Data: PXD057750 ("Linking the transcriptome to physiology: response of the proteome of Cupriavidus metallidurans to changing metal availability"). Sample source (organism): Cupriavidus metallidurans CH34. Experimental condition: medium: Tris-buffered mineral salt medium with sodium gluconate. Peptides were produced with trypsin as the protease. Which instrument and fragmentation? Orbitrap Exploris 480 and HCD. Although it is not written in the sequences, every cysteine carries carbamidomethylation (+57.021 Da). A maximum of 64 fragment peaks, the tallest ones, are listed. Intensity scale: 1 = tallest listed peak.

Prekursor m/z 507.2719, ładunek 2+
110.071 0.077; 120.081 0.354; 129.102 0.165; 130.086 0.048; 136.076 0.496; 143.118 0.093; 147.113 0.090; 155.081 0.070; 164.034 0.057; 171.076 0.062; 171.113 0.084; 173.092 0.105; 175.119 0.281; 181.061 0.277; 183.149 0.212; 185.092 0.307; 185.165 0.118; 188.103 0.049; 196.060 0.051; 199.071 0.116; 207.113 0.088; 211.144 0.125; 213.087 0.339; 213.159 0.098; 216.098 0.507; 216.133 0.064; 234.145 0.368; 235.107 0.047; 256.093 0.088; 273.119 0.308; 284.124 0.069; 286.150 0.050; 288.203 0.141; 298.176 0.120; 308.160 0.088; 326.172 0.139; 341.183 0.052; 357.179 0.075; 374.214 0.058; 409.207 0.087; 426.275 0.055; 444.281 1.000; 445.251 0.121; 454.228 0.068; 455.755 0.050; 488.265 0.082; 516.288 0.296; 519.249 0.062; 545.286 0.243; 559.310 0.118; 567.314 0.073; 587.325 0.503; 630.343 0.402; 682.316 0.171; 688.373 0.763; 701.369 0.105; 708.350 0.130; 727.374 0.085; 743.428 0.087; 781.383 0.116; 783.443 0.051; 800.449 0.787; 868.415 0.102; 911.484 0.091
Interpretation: DPLTAAAAQR (confidence 0.99)
Molecular formula: C42H72N14O15; Mass error: -0.9 ppm; Cleavages seen: 7 of 9; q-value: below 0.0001; Protein: Phosphogluconate dehydratase (edd, Q1LPJ5); Location: 259-268; Measured neutral mass: 1012.529 Da; Order not fixed by the main ion series: D1-P2, A8-Q9
Annotated peaks:
y1	175.119
y3	374.214
y4	445.251
y5	516.288
y6	587.325
y7	688.373
b2	213.087
b3	326.172
y2-NH3	286.150
y8-H2O	783.443
b3-H2O	308.160
b4-H2O	409.207
a2	185.092
a3	298.176